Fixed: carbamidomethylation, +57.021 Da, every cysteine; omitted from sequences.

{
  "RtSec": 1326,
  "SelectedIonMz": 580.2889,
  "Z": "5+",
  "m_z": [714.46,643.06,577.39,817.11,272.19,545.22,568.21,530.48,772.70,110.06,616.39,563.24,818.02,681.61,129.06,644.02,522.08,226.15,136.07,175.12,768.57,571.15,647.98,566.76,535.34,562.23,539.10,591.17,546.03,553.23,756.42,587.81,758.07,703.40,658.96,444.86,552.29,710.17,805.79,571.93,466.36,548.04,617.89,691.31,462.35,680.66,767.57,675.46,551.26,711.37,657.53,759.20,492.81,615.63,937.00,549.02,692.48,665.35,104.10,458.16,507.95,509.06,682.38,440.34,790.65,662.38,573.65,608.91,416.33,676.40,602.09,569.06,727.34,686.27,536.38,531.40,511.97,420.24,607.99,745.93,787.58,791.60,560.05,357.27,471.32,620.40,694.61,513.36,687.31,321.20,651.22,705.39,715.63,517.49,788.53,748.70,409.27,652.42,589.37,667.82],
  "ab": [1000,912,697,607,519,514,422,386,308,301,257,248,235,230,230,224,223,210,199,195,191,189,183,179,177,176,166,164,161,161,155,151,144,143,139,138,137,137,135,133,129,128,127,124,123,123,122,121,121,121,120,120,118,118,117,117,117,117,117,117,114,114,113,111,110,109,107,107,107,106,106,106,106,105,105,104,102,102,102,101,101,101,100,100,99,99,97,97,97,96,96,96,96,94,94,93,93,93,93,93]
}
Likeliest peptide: MPGGPKPGGGPGM(ox)GAPGGHPKPPHRGGGEPR
Match probability: 0.70
Runners-up: M(ox)PGGPKPGGGPGMGAPGGHPKPPHRGGGEPR (0.30)
Protein match: Splicing factor, proline- and glutamine-rich (Sfpq, Q8VIJ6)
Taxon: Mus musculus
Assigned peaks under the best match:
y12²⁺: 643.06
y16²⁺: 817.11
y2: 272.19
y16³⁺: 545.22
b6: 568.21
y10²⁺: 530.48
H immonium: 110.06
y1: 175.12
y15²⁺: 768.57
b7: 665.35
M immonium: 104.10
y4: 458.16
b6 isotope: 569.06

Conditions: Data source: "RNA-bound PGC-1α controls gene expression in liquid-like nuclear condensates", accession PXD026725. Taxon: Mus musculus. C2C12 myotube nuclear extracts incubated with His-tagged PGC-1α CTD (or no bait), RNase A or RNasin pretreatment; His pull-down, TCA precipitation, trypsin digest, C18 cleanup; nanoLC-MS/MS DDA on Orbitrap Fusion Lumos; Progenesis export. Cleavage enzyme: trypsin. Fragments were measured at unit resolution, so match them within 0.5 m/z.